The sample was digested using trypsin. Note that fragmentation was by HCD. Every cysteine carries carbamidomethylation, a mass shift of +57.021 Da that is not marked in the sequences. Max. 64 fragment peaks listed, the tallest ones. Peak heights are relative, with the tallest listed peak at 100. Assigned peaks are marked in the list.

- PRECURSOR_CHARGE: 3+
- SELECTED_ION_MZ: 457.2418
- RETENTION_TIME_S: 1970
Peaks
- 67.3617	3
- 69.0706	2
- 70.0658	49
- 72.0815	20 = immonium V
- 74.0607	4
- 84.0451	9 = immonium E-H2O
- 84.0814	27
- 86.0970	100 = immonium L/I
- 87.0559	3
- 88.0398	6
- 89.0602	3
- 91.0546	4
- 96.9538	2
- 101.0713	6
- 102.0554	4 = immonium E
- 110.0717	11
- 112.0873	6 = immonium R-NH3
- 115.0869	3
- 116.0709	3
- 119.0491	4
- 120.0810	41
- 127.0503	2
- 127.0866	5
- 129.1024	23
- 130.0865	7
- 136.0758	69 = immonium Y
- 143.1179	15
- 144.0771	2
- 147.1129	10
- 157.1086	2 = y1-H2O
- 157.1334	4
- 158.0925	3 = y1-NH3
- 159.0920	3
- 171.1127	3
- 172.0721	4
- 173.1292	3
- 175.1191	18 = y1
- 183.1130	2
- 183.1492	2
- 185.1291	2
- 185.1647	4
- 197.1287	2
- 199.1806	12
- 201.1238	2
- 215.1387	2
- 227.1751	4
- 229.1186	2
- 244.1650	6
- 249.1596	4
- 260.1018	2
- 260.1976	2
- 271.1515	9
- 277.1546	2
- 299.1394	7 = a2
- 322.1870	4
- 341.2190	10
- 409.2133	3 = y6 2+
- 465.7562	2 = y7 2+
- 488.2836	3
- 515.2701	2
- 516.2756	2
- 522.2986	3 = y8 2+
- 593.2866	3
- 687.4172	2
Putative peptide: YYLIVEEERR [good]
Molecular formula: C62H96N16O19
Calculated mass: 1368.7038 Da
Intensity explained: 42%
Bond coverage: 4 of 9
Measured neutral mass: 1368.704 Da
Order taken from the database: V5-R9